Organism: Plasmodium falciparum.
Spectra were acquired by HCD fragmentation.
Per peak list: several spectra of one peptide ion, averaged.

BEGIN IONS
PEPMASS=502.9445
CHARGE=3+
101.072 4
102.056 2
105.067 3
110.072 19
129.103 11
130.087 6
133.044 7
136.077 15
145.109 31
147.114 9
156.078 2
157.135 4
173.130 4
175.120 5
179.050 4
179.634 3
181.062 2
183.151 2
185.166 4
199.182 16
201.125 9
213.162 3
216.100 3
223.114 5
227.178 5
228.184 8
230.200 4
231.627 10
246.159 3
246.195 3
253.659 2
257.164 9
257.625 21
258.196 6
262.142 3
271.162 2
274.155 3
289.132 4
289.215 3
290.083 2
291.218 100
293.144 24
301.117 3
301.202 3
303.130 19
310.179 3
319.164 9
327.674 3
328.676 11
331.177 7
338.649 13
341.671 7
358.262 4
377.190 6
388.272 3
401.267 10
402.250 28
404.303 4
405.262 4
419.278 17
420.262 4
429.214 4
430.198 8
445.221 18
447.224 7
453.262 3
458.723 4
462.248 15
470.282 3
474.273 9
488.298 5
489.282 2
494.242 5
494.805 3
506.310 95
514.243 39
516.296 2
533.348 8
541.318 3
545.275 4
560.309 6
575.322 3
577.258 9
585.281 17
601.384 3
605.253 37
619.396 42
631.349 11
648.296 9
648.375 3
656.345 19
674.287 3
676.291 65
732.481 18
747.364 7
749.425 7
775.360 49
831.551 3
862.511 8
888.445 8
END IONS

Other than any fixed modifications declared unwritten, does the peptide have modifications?
Affirmative: an iTRAQ 4-plex tag on the N-terminus, carbamidomethylation on C4 and an iTRAQ 4-plex tag on K11.

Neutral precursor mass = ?
With 1.00728 as the proton mass, (m/z − 1.00728) × 3 = 1505.812 Da.

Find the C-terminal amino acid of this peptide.
That is lysine (K).

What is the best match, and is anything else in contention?
(+144.10)-GENC(+57.02)AVIISQK(+144.10)
Match confidence: 0.99
Other contenders: nothing close

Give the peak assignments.
291.218: y1, 419.278: y2, 506.310: y3, 253.659: y3²⁺, 619.396: y4, 732.481: y5, 831.551: y6, 331.177: b2, 445.221: b3, 605.253: b4, 676.291: b5, 775.360: b6, 888.445: b7, 401.267: y2-H2O, 402.250: y2-NH3, 488.298: y3-H2O, 489.282: y3-NH3, 601.384: y4-H2O, 577.258: a4, 648.296: a5, 747.364: a6, 173.130: int IS-CO, 185.166: int VI-CO, 199.182: int II-CO, 201.125: int IS, 213.162: int VI, 216.100: int SQ, 227.178: int II, 101.072: imm Q, 102.056: imm E, 133.044: imm C(cam), 145.109: cleaved tag

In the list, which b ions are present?
b2, b3, b4, b5, b6 and b7.

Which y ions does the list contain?
y1, y2, y3, y4, y5 and y6.

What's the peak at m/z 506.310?
For m/z 506.310, the assignment is y3: the last 3 residues (SQK), charge 1+.